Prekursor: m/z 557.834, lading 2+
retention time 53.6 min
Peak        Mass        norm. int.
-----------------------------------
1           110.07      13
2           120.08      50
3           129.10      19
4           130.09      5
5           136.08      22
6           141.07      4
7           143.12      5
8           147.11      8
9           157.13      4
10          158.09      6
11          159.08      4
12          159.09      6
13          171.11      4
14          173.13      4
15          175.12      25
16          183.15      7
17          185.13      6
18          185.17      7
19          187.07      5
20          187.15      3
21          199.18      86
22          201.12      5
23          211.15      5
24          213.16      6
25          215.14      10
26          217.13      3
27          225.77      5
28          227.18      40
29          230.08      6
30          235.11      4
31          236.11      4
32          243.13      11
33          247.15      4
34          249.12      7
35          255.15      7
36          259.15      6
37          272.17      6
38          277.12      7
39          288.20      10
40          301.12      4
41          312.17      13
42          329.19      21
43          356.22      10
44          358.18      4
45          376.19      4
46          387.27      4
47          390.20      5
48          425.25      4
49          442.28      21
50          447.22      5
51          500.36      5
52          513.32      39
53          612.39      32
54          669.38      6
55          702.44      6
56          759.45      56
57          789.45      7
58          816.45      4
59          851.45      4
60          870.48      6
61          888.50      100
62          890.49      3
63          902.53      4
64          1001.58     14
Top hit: LLEFVAIGPR
Assignment confidence: confident
Molecular formula: C53H87N13O13 | Calculated monoisotopic mass: 1113.6546 Da | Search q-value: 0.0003 | Neutral mass: 1113.653 Da
Annotation:
  120.08 imm. F
  143.12 int VA-CO
  157.13 int AI-CO
  158.09 y_1-NH3+
  171.11 int VA
  175.12 y_1+
  185.13 int AI
  199.18 a_2+
  215.14 int LE-CO
  227.18 b_2+
  243.13 int LE
  247.15 int FV
  249.12 int EF-CO
  255.15 y_2-NH3+
  272.17 y_2+
  277.12 int EF
  312.17 y_3-NH3+
  329.19 y_3+
  356.22 b_3+
  358.18 int EFV-H2O
  376.19 int EFV
  390.20 int LEF
  425.25 y_4-NH3+
  442.28 y_4+
  447.22 int EFVA
  513.32 y_5+
  612.39 y_6+
  759.45 y_7+
  888.50 y_8+
  1001.58 y_9+

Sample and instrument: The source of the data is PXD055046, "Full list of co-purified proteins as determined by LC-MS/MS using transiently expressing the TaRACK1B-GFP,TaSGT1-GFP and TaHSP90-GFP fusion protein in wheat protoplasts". The material is from Triticum aestivum. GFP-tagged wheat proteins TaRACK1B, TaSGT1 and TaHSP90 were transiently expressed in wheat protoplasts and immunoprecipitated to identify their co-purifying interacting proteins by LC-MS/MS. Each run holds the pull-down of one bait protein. Conditions of this sample: material: protoplasts; genotype: transient expression of TaSGT1-GFP; treatment: bait TaSGT1-GFP; time: 16 h after transfection; extract: immunoprecipitation eluate. Protein digestion was performed with trypsin. Fragmentation: HCD.